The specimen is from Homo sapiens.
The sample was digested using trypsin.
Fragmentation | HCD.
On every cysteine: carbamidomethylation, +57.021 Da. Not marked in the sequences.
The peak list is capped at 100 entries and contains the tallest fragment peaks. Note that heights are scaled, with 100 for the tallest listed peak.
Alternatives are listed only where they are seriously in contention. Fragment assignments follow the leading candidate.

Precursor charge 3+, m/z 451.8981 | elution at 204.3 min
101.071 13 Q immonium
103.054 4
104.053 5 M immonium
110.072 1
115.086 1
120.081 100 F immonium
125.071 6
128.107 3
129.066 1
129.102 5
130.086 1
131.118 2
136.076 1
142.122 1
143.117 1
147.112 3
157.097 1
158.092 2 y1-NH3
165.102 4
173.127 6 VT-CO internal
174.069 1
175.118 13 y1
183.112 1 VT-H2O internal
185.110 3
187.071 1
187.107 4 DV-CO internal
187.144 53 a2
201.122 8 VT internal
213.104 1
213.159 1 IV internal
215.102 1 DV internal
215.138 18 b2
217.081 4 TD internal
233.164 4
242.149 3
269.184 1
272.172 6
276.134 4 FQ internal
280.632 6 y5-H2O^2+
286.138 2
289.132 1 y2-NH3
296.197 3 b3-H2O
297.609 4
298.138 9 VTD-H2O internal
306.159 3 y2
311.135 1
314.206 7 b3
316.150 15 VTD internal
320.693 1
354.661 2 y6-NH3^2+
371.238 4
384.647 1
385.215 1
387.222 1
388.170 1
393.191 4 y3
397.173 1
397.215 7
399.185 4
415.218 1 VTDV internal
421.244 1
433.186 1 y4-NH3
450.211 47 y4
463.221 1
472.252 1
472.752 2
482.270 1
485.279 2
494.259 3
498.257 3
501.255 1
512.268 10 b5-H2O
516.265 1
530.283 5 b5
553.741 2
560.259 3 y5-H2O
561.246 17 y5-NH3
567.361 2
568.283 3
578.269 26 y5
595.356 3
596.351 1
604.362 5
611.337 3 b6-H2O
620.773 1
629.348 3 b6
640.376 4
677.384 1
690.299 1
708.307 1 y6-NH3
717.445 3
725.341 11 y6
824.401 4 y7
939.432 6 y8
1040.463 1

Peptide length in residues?
12 residues.

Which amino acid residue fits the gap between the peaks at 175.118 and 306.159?
A residue mass of 131.040, that of methionine (M), matches the observed gap of 131.041.

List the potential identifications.
TIVTDVFQGSMR [99%]

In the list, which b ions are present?
b2, b3, b5 and b6.

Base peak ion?
The m/z 120.081 peak is F immonium, meaning the immonium ion of phenylalanine.

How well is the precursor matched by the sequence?
theoretical_mz=451.8992; error=-2.5 ppm.